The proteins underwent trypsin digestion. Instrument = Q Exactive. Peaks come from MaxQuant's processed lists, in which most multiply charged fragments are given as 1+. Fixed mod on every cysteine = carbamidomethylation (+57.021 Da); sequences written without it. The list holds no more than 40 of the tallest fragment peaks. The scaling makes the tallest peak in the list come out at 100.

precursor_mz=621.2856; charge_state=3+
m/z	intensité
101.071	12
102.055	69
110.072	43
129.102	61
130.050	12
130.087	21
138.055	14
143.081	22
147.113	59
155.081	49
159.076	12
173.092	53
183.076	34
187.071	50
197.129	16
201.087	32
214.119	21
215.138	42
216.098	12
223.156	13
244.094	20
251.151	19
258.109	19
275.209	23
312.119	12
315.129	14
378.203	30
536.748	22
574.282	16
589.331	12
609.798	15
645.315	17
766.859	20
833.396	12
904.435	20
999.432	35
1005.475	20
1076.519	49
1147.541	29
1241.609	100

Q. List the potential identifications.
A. EAEGGEAAAATAEN[Deamidated]GEQKK, probability 95%

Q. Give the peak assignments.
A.
147.113  y1
275.209  y2
589.331  y5
833.396  y7
904.435  y8
1005.475  y9
1076.519  y10
1147.541  y11
574.282  y11^2+
609.798  y12^2+
645.315  y13^2+
766.859  y16^2+
201.087  b2
129.102  y1-H2O
130.087  y1-NH3
183.076  b2-H2O
312.119  b3-H2O
102.055  a1
173.092  a2
143.081  int AA
159.076  int EG-CO
187.071  int EG
214.119  int AAA
244.094  int EGG
258.109  int EQ
315.129  int GEQ
101.071  Q immonium

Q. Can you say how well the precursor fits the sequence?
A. With a calculated m/z of 621.2852, the error comes to +0.7 ppm.

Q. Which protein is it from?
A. Myristoylated alanine-rich C-kinase substrate (marcksb, F6NXD5), residues 135 to 153.